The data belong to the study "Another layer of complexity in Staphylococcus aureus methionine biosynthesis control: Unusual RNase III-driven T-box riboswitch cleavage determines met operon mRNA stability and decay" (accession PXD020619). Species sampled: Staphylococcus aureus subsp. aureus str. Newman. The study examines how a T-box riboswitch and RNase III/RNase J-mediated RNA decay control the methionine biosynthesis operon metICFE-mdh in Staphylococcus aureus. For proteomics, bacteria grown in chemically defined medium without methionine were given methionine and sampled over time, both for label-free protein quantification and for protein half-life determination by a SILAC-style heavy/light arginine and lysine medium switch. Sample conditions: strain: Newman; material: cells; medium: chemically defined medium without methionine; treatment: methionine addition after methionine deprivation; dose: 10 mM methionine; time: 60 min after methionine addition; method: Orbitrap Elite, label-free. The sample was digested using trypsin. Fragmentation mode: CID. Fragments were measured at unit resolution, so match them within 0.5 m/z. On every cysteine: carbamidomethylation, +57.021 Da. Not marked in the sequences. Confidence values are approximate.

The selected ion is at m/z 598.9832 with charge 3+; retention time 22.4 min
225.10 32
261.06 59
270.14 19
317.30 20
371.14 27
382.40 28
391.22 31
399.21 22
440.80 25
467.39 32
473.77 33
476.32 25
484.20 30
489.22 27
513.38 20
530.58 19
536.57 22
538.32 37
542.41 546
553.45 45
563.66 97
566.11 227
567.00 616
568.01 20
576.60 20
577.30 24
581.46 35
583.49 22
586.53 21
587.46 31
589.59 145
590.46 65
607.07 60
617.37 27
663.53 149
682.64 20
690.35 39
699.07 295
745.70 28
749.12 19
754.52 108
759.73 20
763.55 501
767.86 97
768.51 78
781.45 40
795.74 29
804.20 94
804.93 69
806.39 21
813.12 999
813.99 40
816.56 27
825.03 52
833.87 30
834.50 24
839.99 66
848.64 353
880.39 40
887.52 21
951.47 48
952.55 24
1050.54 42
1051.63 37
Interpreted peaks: 261.06 [y2] | 489.22 [y4] | 617.37 [y5] | 538.32 [y9^2+] | 663.53 [y11^2+] | 699.07 [y12^2+] | 763.55 [y13^2+] | 813.12 [y14^2+] | 542.41 [y14^3+] | 848.64 [y15^2+] | 566.11 [y15^3+] | 270.14 [b3] | 399.21 [b4] | 583.49 [b6] | 1050.54 [b10] | 589.59 [b11^2+] | 767.86 [b14^2+] | 825.03 [b15^2+] | 754.52 [y13-18^2+] | 804.20 [y14-18^2+]
Proposed sequence: VAVEALHENSQKVENK
Confidence: 99%
PTMs: none
Calculated mass: 1793.9272 Da
Share of listed intensity explained: 65%
Bonds covered: 12 of 15
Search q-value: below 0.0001
Protein match: Chaperonin GroEL (groEL, A6QIM7)
Measured neutral mass: 1793.928 Da
Stretches of unproven order: E8-S10, V13-E14